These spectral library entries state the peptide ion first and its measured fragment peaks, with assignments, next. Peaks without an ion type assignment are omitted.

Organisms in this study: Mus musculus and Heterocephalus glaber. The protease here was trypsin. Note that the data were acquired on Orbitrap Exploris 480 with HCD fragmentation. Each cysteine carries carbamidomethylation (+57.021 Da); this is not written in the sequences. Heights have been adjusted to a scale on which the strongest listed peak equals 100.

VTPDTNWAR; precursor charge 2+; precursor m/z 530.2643
1. (173.129 28) = a2
2. (175.119 9) = y1
3. (185.092 11) = int PD-CO
4. (201.123 16) = b2
5. (213.088 15) = int PD
6. (246.156 9) = y2
7. (314.134 8) = int TPD
8. (421.203 12) = y7-H2O^2+
9. (421.698 8) = y7-NH3^2+
10. (430.206 100) = y7^2+
11. (432.239 8) = y3
12. (546.281 12) = y4
13. (647.328 63) = y5
14. (744.336 9) = y6-H2O
15. (762.349 60) = y6
16. (859.407 87) = y7
Match confidence: confident, 99%

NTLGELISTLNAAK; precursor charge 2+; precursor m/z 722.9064
1. (129.102 16) = y1-H2O
2. (143.082 12) = int AA
3. (147.112 12) = y1
4. (188.103 48) = a2
5. (198.088 29) = b2-H2O
6. (216.096 59) = b2
7. (300.155 24) = int LGE
8. (311.173 22) = b3-H2O
9. (329.184 17) = b3
10. (368.195 14) = b4-H2O
11. (386.199 14) = b4
12. (403.230 30) = y4
13. (497.236 20) = b5-H2O
14. (498.223 16) = b5-NH3
15. (516.315 15) = y5
16. (600.338 12) = y6-NH3
17. (610.310 13) = b6-H2O
18. (611.304 14) = b6-NH3
19. (617.357 19) = y6
20. (704.394 84) = y7
21. (817.478 87) = y8
22. (930.560 57) = y9
23. (1059.611 31) = y10
24. (1116.625 100) = y11
25. (1229.722 35) = y12
Match confidence: confident, 99%

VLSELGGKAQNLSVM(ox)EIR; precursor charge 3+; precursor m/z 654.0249
1. (185.165 100) = a2
2. (189.087 17) = int SE-CO
3. (201.124 17) = int LS
4. (213.160 48) = b2
5. (217.082 26) = int SE
6. (288.202 21) = y2
7. (312.156 14) = int LSE-H2O
8. (330.167 20) = int LSE
9. (411.218 13) = b4-H2O
10. (686.386 35) = y6-CH4SO
11. (709.877 45) = y13^2+
12. (734.418 24) = y14-CH4SO^2+
13. (750.376 60) = y6
14. (766.418 35) = y14^2+
15. (799.465 18) = y7-CH4SO
16. (842.455 57) = y16-CH4SO^2+
17. (863.474 18) = y7
18. (874.449 67) = y16^2+
19. (913.510 14) = y8-CH4SO
20. (977.508 24) = y8
21. (1041.576 33) = y9-CH4SO
22. (1105.579 25) = y9
23. (1112.600 35) = y10-CH4SO
24. (1176.599 37) = y10
Match confidence: confident, 99%

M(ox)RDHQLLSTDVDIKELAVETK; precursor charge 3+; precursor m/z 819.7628
1. (110.072 15) = imm H
2. (129.102 61) = y1-H2O
3. (147.113 23) = y1
4. (248.161 76) = y2
5. (342.647 99) = b5^2+
6. (359.195 28) = y3-H2O
7. (377.205 23) = y3
8. (399.190 100) = b6^2+
9. (455.732 45) = b7^2+
10. (476.272 17) = y4
11. (490.239 18) = b8-H2O^2+
12. (499.251 22) = b8^2+
13. (515.815 21) = y9^2+
14. (547.310 25) = y5
15. (556.231 29) = b4
16. (607.287 73) = b10^2+
17. (622.861 19) = y11^2+
18. (660.399 29) = y6
19. (684.284 28) = b5
20. (714.332 73) = b12^2+
21. (789.435 61) = y7
22. (797.374 25) = b6
23. (798.429 59) = parent-CH4SO^3+
24. (910.456 31) = b7
25. (917.533 54) = y8
26. (1030.618 18) = y9
27. (1145.655 39) = y10
28. (1149.564 25) = b10-CH4SO
29. (1213.576 24) = b10
30. (1363.665 23) = b12-CH4SO
31. (1427.661 20) = b12
Match confidence: confident, 99%

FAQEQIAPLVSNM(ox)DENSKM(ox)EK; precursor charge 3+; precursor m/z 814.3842
1. (120.081 54) = imm F
2. (129.103 17) = y1-H2O
3. (191.118 28) = a2
4. (219.113 40) = b2
5. (282.182 22) = int IAP
6. (310.213 18) = int PLV
7. (329.148 17) = int AQE
8. (347.172 34) = b3
9. (423.191 23) = y3
10. (476.221 18) = b4
11. (722.319 19) = y12^2+
12. (795.382 67) = y14-CH4SO^2+
13. (827.371 100) = y14^2+
14. (830.902 43) = y15-CH4SO^2+
15. (854.388 21) = y15-NH3^2+
16. (862.895 54) = y15^2+
17. (881.386 18) = y7
18. (996.437 25) = y8
19. (1280.550 36) = y11-CH4SO
20. (1344.539 35) = y11
Match confidence: confident, 99%

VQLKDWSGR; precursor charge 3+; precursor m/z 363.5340
1. (175.119 33) = y1
2. (232.142 10) = y2
3. (319.173 24) = y3
4. (374.690 14) = y6^2+
5. (486.262 24) = y8-H2O^2+
6. (486.752 47) = y8-NH3^2+
7. (505.253 70) = y4
8. (620.280 100) = y5
9. (748.373 34) = y6
Match confidence: confident, 99%